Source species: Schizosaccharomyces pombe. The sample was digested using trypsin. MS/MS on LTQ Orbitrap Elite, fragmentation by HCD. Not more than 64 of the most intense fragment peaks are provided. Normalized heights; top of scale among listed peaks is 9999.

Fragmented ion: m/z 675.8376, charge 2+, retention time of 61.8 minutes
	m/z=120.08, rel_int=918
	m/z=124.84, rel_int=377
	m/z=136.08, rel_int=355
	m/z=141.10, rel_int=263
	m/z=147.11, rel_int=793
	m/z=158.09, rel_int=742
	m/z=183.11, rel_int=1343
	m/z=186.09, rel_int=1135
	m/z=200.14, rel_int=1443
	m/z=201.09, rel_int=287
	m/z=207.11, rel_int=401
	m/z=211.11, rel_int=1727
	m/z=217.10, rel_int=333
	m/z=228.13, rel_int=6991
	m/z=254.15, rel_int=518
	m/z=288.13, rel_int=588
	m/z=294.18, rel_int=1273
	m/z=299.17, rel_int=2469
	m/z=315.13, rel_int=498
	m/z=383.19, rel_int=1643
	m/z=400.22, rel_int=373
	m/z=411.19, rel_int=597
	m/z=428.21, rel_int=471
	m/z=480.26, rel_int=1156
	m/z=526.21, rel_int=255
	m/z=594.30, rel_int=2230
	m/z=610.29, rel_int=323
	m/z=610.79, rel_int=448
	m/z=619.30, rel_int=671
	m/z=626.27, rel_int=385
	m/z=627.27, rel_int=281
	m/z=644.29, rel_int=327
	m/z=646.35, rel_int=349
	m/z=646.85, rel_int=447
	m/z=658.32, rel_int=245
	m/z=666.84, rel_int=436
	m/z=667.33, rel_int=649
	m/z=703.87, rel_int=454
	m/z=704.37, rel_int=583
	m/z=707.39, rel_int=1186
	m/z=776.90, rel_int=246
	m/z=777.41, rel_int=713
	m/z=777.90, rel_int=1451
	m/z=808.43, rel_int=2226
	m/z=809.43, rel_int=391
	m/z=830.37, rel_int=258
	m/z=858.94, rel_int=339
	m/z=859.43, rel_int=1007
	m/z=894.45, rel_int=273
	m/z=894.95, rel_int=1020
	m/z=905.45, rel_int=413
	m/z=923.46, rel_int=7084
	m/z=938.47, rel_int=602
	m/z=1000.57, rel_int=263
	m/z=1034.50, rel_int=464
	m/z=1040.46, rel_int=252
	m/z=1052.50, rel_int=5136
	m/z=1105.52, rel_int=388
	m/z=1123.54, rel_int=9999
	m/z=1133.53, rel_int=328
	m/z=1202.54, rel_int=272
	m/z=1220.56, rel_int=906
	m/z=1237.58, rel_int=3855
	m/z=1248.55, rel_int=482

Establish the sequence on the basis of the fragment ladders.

For the precursor at m/z 675.8376 in charge state 2+, the neutral mass is 1349.661 Da.

y ladder (C-terminus first), start = water + proton (19.018):
y1 147.11: +128.09 = K
y2 294.18: +147.07 = F
y3 480.26: +186.08 = W
y4 594.30: +114.04 = N
y5 707.39: +113.09 = L/I
y6 808.43: +101.04 = T
y7 923.46: +115.03 = D
y8 1052.50: +129.04 = E
y9 1123.54: +71.04 = A
y10 1237.58: +114.04 = N
The last y ion falls 113.09 short of MH+, which corresponds to L/I

Take a proton (1.007) as the start and read the b series from the N-terminus:
b2 228.13: +227.12 = a gap that may be A + R, or L/I + N, or Q + V (this step gives no order)
b3 299.17: +71.04 = A
b4 428.21: +129.04 = E
b6 644.29: +216.08 = a gap that may be D + T, or E + S (this step gives no order)

The peptide that matches is INAEDTINWFK, with a calculated mass of 1349.662 Da. These steps cannot tell L from I.

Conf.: confident, 99%
Fragment annotation:
- imm(F), 120.08
- y1, 147.11
- int(NA-CO), 158.09
- int(NA), 186.09
- a2, 200.14
- int(AE), 201.09
- b2-NH3, 211.11
- b2, 228.13
- y2, 294.18
- b3, 299.17
- int(NAE), 315.13
- a4, 400.22
- b4-NH3, 411.19
- b4, 428.21
- y3, 480.26
- b5-NH3, 526.21
- y4, 594.30
- y10-H2O++, 610.29
- y10-NH3++, 610.79
- b6-NH3, 627.27
- b6, 644.29
- y5, 707.39
- y6, 808.43
- y7-H2O, 905.45
- y7, 923.46
- y8-H2O, 1034.50
- b9-NH3, 1040.46
- y8, 1052.50
- y9-H2O, 1105.52
- y9, 1123.54
- y10-NH3, 1220.56
- y10, 1237.58